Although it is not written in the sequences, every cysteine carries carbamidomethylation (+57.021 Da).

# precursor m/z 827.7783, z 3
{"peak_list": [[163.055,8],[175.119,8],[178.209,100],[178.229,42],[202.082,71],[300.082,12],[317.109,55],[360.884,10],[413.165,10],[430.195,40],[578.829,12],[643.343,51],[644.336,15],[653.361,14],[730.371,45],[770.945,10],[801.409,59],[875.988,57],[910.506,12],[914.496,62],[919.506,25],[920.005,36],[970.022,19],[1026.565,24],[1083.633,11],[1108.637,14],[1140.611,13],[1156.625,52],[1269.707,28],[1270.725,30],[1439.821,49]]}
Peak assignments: y1+ +R (175.119); y5+ (643.343); y6+ +S (730.371); y7+ +A (801.409); y8+ +L (914.496); y9+ +K[GG] (1156.625); y9++ (578.829); y10+ +L (1269.707); y12+ +GL (1439.821); y15++ +PDV (875.988); y16++ +S (919.506); y17++ +T (970.022); y18++ +L (1026.565); y20++ +DL (1140.611); b2+ +NS (202.082); b3+ +D (317.109); b4+ +L (430.195); b6+ +LT (644.336); b17++ (920.005); y16-H2O++ (910.506); b3-NH3+ (300.082); b4-NH3+ (413.165)
Interpretation: NSDLLTSPDVGLLK[GG]LASPELER (almost certain, 99%)
Elemental formula: C107H181N29O38
Monoisotopic mass: 2480.3122 Da
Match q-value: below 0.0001
From protein: Transcription factor Jun (JUN, P05412)
Observed mass: 2480.313 Da
Order taken from the database: N1-S2, P8-V10, G11-L12, P18-E21

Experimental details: Organism: Homo sapiens. Experimental condition: strain: HEK293T; material: cells; genotype: mysterin RING finger and RZ finger mutant (H4014N/H4509A) overexpression; extract: K-ε-GG ubiquitin remnant peptide enrichment. Proteolysis: trypsin. Spectra from Orbitrap Fusion Lumos, fragmentation method HCD.